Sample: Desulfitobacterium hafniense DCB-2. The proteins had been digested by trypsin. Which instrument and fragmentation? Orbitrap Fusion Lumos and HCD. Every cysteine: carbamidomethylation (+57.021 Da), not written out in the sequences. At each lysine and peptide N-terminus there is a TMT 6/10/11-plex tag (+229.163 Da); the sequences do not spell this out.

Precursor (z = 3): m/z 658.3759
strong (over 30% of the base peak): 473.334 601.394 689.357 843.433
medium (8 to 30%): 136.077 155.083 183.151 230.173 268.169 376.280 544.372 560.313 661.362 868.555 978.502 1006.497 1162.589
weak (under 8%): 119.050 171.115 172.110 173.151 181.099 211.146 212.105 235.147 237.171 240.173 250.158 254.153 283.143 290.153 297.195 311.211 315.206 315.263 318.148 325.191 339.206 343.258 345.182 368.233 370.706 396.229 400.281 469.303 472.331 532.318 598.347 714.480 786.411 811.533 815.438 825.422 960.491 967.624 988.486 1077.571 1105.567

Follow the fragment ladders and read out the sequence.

For precursor m/z 658.3759 and charge 3+: neutral mass 1972.106 Da.

Beginning at water plus a proton (19.018), read the y ions from the C-terminus:
y1 376.280: +357.262 = K(+229.16)
y2 473.334: +97.054 = P
y3 544.372: +71.038 = A
y4 601.394: +57.022 = G
y5 714.480: +113.086 = L/I
y6 811.533: +97.053 = P
y7 868.555: +57.022 = G
y8 967.624: +99.069 = V
From the last y ion up to MH+: 1005.49 = residues not identified by this step

Series: b; read from: N-terminus; start: a proton (1.007):
b1 343.258: +342.251 = L/I with the terminal +229.16
b2 400.281: +57.023 = G
b3 560.313: +160.032 = C(+57.02)
b4 689.357: +129.044 = E
b5 786.411: +97.054 = P
b6 843.433: +57.022 = G
b7 1006.497: +163.064 = Y
b8 1105.567: +99.070 = V
b9 1162.589: +57.022 = G

The peptide matched here is LGCEPGYVGPIGAPK; its mass is calculated as 1972.086 Da. Note that the steps do not separate L from I.

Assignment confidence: 99%
Peak identities: imm(Y) = 136.077; internal PG = 155.083; internal IG = 171.115; internal PI-CO = 183.151; internal PI = 211.146; whole tag = 230.173; y2²⁺ = 237.171; internal VGP = 254.153; internal GPI = 268.169; a1 = 315.263; internal PGY = 318.148; internal GPIG = 325.191; internal PIGA = 339.206; b1 = 343.258; y1 = 376.280; b2 = 400.281; y2 = 473.334; a3 = 532.318; y3 = 544.372; b3 = 560.313; y4 = 601.394; a4 = 661.362; b4 = 689.357; y5 = 714.480; b5 = 786.411; y6 = 811.533; a6 = 815.438; b6-H2O = 825.422; b6 = 843.433; y7 = 868.555; y8 = 967.624; a7 = 978.502; b7-H2O = 988.486; b7 = 1006.497; a8 = 1077.571; b8 = 1105.567; b9 = 1162.589